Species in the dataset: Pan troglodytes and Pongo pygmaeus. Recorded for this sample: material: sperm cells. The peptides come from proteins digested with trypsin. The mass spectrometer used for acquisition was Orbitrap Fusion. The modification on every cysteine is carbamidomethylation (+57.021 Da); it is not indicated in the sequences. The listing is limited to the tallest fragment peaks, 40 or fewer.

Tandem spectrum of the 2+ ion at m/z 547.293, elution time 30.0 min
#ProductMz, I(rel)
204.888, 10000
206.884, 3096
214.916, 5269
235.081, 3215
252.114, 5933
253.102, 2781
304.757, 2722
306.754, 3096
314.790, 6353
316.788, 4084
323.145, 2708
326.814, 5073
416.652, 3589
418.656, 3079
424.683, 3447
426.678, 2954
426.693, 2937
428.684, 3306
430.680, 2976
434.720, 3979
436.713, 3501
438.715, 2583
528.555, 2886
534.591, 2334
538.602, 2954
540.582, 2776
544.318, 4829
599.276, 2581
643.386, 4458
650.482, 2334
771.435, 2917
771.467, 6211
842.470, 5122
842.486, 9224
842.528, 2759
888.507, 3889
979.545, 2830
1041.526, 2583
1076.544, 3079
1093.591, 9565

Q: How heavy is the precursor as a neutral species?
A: The neutral mass is 1092.571 Da, from (m/z − 1.00728) × 2.

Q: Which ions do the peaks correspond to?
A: 544.318 y5, 643.386 y6 +V, 771.435 y7 +Q, 842.486 y8 +A, 979.545 y9 +H, 323.145 b3 +NHA, 235.081 b2-17

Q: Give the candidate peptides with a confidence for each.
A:
1) NHAQVVAQAR (99%)

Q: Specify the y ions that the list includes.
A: y5, y6, y7, y8 and y9.